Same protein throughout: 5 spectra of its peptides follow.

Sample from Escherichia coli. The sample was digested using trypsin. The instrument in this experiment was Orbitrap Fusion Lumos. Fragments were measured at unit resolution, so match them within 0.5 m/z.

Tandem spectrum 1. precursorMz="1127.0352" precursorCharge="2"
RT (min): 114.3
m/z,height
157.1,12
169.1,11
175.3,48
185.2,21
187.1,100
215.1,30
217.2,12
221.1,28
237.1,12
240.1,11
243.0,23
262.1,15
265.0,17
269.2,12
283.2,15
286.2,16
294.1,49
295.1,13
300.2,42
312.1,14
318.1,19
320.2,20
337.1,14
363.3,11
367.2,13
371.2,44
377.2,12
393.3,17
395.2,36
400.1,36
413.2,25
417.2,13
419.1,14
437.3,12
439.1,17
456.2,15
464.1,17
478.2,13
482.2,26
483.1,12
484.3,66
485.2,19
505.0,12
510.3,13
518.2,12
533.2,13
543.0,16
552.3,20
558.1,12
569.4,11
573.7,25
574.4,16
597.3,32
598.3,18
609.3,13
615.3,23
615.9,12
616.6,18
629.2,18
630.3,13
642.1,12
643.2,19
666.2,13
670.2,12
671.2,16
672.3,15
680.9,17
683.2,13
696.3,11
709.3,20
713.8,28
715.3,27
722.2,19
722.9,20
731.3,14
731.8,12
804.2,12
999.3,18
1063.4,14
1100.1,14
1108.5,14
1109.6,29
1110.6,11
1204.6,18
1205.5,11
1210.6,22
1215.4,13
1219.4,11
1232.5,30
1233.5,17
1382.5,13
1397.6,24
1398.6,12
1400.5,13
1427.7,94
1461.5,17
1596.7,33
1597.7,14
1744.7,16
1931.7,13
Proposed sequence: TLFGDHERFEQTYFSTFK
Assignment confidence: 99%
Assigned peaks:
a2 187.1
b2 215.1
y2 294.1
y3-H2O 377.2
y3 395.2
b4 419.1
y4 482.2
y5 629.2
a6 643.2
b6 671.2
a10 1204.6
b10-NH3 1215.4
b10 1232.5
b10 isotope 1233.5
b12 1461.5

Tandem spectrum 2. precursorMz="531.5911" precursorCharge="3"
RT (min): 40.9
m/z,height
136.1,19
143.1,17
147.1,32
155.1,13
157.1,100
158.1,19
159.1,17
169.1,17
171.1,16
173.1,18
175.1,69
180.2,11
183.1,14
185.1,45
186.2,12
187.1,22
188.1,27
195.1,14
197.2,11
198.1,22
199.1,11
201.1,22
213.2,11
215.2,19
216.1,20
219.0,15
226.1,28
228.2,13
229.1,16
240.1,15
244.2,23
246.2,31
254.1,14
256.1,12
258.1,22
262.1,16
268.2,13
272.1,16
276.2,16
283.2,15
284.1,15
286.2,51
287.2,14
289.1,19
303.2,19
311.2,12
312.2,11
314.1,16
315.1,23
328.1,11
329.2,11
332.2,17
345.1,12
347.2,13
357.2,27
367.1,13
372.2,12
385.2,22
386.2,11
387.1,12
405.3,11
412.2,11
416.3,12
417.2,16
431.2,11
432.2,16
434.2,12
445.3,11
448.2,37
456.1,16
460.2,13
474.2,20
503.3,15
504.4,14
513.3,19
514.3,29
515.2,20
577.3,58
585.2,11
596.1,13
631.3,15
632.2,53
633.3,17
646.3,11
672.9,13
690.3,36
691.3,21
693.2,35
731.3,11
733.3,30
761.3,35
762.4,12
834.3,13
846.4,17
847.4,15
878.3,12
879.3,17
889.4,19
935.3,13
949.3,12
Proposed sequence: ALM[Oxidation]AEGDKAIEGTDR
Assignment confidence: 98%
Assigned peaks:
a2 or y1-H2O 157.1
y1 175.1
b2 185.1
y2-H2O 272.1
b3-H2O 314.1
b3 332.2
b4-H2O 385.2
y4-NH3 431.2
y8(2+) 445.3
y4 448.2
b5-H2O 514.3
y5 577.3
y12(2+) 631.3
y6 690.3
y6 isotope 691.3
y7 or y14(2+) 761.3
y8 889.4

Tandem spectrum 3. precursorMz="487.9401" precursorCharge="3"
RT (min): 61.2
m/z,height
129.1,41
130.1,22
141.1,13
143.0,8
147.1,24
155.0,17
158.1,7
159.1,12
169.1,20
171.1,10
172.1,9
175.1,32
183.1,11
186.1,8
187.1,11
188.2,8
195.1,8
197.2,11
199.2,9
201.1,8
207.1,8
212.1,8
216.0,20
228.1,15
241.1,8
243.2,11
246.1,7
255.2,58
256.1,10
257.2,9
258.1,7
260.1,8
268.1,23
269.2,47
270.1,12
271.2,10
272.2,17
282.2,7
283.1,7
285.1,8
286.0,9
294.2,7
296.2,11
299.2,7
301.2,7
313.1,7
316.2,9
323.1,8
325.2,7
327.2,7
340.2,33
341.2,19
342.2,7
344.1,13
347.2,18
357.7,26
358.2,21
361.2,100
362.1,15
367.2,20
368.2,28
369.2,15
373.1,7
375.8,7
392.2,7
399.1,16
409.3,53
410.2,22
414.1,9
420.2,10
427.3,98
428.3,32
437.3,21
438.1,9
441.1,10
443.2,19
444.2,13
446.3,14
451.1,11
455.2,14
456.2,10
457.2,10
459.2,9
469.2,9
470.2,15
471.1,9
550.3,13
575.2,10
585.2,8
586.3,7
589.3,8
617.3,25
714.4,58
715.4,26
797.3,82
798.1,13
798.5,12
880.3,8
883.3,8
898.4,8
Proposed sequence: VKNTSFAPGNVSIK
Assignment confidence: 99%
Assigned peaks:
y1-H2O 129.1
y1 147.1
b2 228.1
y2 260.1
b3-NH3 325.2
y3 347.2
y7(2+) 357.7
b4 443.2
y4 446.3
y6 617.3
y7 714.4
y7 isotope 715.4

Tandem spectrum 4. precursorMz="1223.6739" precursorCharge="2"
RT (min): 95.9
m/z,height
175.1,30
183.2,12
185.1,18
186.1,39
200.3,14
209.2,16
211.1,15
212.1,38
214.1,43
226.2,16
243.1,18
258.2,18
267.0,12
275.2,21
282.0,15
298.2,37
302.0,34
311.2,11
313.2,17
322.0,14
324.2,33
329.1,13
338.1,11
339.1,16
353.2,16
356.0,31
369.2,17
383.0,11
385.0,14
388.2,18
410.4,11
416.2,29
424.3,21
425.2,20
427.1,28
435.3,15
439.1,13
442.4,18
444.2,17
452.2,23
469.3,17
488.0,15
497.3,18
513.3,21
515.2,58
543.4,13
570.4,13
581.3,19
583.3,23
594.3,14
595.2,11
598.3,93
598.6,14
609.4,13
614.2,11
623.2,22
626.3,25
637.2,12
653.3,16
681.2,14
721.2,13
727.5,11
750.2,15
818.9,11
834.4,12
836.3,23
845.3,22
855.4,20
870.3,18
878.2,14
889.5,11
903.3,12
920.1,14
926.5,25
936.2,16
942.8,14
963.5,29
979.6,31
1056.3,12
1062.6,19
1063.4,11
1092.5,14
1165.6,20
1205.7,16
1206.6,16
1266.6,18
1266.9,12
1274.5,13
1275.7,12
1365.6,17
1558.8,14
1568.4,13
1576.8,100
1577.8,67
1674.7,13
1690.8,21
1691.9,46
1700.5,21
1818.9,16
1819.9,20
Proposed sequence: NVDDALKNPNVTSVEHVVVLKR
Assignment confidence: 99%
Assigned peaks:
y1 175.1
a2 186.1
b2 214.1
b3-H2O 311.2
b3 329.1
a4 or y3 416.2
b4-NH3 427.1
b4 444.2
b5-H2O or y4-H2O 497.3
b5 515.2
b8 870.3
y8 979.6
y10 1165.6
y11 1266.6
y12 1365.6
y14 1576.8
y14 isotope 1577.8
y16 1818.9
y16 isotope 1819.9

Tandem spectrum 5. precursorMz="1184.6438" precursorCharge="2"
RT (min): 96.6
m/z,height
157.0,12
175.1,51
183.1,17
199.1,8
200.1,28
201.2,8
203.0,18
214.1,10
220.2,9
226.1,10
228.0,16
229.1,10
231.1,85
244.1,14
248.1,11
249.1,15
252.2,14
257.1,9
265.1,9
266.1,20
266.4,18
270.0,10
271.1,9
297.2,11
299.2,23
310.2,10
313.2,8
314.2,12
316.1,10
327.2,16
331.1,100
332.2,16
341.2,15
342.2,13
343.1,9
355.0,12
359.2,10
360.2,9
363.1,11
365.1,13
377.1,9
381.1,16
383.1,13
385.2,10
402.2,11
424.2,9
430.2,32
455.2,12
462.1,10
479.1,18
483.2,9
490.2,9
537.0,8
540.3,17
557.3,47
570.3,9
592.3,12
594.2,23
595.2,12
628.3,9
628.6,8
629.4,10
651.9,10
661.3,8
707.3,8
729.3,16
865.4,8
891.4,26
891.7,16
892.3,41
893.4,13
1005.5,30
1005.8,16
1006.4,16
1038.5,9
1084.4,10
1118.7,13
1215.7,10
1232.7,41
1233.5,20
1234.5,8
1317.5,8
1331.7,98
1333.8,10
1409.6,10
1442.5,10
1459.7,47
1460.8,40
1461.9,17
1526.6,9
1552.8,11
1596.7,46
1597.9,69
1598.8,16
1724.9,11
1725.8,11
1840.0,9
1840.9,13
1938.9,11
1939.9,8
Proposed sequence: MAQVVDKHQVNILYTAPTAIR
Assignment confidence: 99%
Assigned peaks:
y1-H2O 157.0
y1 175.1
b2 203.0
b3 331.1
y3-H2O 341.2
y3 359.2
a4 402.2
b4 430.2
y5-NH3 540.3
y5 557.3
y6 628.3
y7 729.3
b8-H2O 891.4
y8 or b8-NH3 892.3
y9 1005.5
y10 1118.7
y11-NH3 1215.7
y11 1232.7
y12 1331.7
y13 1459.7
y13 isotope 1460.8
y14 1596.7
y15 1724.9
y15 isotope 1725.8
y16 1840.0
y17 1938.9
y17 isotope 1939.9

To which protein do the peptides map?
Acetyl-coenzyme A synthetase (acs, Q8X5T5).

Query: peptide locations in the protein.
VKNTSFAPGNVSIK (55-68), NVDDALKNPNVTSVEHVVVLKR (201-222), MAQVVDKHQVNILYTAPTAIR (342-362), ALMAEGDKAIEGTDR (363-377), TLFGDHERFEQTYFSTFK (476-493).

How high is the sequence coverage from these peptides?
90 of 652 residues; coverage 14%.